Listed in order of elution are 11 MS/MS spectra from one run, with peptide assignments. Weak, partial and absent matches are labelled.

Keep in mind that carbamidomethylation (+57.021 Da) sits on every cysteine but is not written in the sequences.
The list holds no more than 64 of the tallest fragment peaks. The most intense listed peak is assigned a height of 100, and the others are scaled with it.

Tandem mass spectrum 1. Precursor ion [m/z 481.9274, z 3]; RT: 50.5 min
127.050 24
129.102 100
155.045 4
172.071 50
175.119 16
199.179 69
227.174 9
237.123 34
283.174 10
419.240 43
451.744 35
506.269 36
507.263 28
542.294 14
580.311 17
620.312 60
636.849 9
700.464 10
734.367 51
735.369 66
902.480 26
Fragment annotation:
  155.045 b2-NH3
  172.071 b2
  175.119 y1
  283.174 internal-PGK
  419.240 y3
  451.744 y8^2+
  506.269 y4
  507.263 y9-H2O^2+
  542.294 b5
  580.311 y10^2+
  620.312 y5
  636.849 y11^2+
  902.480 y8
Suggested sequence: GNLKEPGKNSPFR - 99%

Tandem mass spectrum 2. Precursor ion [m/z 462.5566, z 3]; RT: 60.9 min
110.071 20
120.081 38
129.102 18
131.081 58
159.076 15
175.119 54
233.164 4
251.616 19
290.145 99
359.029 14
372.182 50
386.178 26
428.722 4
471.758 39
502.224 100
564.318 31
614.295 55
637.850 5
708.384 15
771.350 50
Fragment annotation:
  110.071 H immonium
  120.081 F immonium
  131.081 a2
  159.076 b2
  175.119 y1
  251.616 y4^2+
  290.145 y2
  386.178 b7^2+
  502.224 y4
  614.295 y10^2+
  771.350 b7
Suggested sequence: SAFGRDHLPDDR - 90%

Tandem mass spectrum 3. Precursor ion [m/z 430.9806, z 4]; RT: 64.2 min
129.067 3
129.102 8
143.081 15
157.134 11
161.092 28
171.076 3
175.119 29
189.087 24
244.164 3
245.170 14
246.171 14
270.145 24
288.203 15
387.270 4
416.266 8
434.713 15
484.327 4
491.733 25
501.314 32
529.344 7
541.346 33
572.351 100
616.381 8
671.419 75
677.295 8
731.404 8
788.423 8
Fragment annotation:
  175.119 y1
  288.203 y2
  387.270 y3
  434.713 b7^2+
  484.327 y4
  491.733 b8^2+
  541.346 y5
Suggested sequence: RNQHGFQNPTGPVIR - 99%

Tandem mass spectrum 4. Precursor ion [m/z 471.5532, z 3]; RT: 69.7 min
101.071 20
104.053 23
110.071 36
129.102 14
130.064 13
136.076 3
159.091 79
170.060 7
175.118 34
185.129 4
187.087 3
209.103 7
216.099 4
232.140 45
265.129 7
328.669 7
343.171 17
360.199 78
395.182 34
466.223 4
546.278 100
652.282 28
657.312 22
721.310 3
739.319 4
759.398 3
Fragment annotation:
  101.071 Q immonium
  110.071 H immonium
  159.091 W immonium
  175.118 y1
  209.103 internal-HA
  216.099 internal-SQ
  232.140 y2
  265.129 y4-NH3^2+
  343.171 y3-NH3
  360.199 y3
  395.182 b3
  466.223 b4
  546.278 y4
  652.282 b6
  657.312 y5-NH3
  721.310 b7-H2O
  739.319 b7
Suggested sequence: AWHAGESQWQGR - 99%

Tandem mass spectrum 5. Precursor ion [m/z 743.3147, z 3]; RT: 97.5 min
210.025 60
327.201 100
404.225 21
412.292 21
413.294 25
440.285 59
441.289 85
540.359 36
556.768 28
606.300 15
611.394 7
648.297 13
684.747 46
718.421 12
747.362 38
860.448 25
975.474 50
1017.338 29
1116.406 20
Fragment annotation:
  404.225 y3
  556.768 y9^2+
  606.300 y10^2+
  648.297 y5
  684.747 b12^2+
  747.362 y6
  860.448 y7
  975.474 y8
  1017.338 b9
  1116.406 b10
Suggested sequence: MGGTHEECDVHDIVEDTQR - 90%

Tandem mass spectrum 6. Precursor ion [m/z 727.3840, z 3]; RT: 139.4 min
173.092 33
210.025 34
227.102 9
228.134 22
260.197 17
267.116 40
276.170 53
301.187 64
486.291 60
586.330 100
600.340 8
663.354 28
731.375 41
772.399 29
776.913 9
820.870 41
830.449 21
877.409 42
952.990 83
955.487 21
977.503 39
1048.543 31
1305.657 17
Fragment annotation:
  227.102 internal-PE
  260.197 y2
  276.170 b2
  486.291 y4
  600.340 y5
  731.375 y6
  830.449 y7
  952.990 y17^2+
  977.503 y8
  1048.543 y9
  1305.657 y11
Suggested sequence: FKAEASLKEQAFVMNPEIK - 99%

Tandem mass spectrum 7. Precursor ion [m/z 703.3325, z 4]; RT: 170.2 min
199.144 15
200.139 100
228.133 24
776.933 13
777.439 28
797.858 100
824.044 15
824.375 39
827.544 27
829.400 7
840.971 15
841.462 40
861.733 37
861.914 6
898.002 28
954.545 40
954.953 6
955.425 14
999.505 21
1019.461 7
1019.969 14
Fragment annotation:
  200.139 a2
  228.133 b2
  797.858 y14^2+
  824.044 y21^3+
  824.375 y21^3+ 13C
  861.733 y22^3+
  861.914 y15^2+
  954.953 y16^2+
  1019.461 y17^2+
  1019.969 y17^2+ 13C
Suggested sequence: NLLDMSVEWKPTSADNETFEGRDR - 90%

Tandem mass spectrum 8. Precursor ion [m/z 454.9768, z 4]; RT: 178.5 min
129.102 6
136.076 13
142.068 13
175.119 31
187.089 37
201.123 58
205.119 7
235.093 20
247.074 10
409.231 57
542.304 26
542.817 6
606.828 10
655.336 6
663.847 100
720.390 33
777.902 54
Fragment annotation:
  136.076 Y immonium
  175.119 y1
  205.119 y3^2+
  235.093 a2
  247.074 internal-MD
  409.231 y3
  542.304 y8^2+
  606.828 y9^2+
  655.336 y10-NH3^2+
  663.847 y10^2+
  720.390 y11^2+
  777.902 y12^2+
Suggested sequence: MMDINEIREYLPHR - 99%

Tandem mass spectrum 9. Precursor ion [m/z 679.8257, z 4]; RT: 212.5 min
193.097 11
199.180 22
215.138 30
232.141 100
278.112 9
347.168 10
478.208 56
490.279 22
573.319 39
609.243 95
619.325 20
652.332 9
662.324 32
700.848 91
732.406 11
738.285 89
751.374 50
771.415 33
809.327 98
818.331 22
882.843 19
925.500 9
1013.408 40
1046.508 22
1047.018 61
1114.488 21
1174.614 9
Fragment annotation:
  199.180 a2
  232.141 y2
  347.168 y3
  478.208 y4
  609.243 y5
  738.285 y6
  809.327 y7
  925.500 b9
  1013.408 y9
  1114.488 y21-H2O^2+
Suggested sequence: LLKDNGVNAVEVADYTGFAEMMDGR isolated at M+1 - 80%; LLKDNGVDAVEVADYTGFAEMMDGR - 10%

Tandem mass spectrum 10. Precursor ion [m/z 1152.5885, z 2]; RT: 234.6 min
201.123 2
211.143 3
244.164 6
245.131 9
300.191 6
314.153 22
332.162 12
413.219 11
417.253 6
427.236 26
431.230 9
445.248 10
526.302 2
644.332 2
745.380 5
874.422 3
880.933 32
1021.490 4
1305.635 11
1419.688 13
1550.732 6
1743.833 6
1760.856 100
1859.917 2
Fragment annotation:
  201.123 internal-LS
  211.143 internal-PL
  244.164 y2
  245.131 b2
  300.191 internal-SIV
  314.153 b3-H2O
  332.162 b3
  417.253 a4
  427.236 b4-H2O
  445.248 b4
  526.302 b5-H2O
  644.332 y8
  745.380 y9
  874.422 y10
  880.933 y19^2+
  1021.490 y11
  1305.635 y15
  1419.688 y16
  1550.732 y17
  1743.833 y19-NH3
  1760.856 y19
  1859.917 y20
Suggested sequence: MLSIVPLMNGGGLFETGAGGSAPK - 99%

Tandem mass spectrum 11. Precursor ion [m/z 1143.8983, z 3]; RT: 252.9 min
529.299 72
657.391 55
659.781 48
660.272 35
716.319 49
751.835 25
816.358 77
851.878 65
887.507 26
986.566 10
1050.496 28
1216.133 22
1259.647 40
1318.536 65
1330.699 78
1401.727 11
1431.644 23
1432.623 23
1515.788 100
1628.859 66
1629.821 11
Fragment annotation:
  529.299 y5
  657.391 y6
  659.781 b13^2+
  716.319 b14^2+
  751.835 b15^2+
  816.358 b16^2+
  851.878 b17^2+
  887.507 y8
  986.566 y9
  1050.496 b21^2+
  1259.647 y12
  1318.536 b13
  1330.699 y13
  1401.727 y14
  1431.644 b14
  1515.788 y15
  1628.859 y16
Suggested sequence: YASASHESGDAELIAEAVLNAADSAVMVKPDVAK - 90%

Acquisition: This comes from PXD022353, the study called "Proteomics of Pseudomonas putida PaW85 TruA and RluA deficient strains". Derived from Pseudomonas putida KT2440. Recorded for this sample: strain: PaW85 (KT2440 isogenic); material: whole cells; genotype: wild type; medium: M9 glucose + casamino acids; time: mid-log phase. Proteins were cut into peptides with trypsin. Instrument | LTQ Orbitrap XL.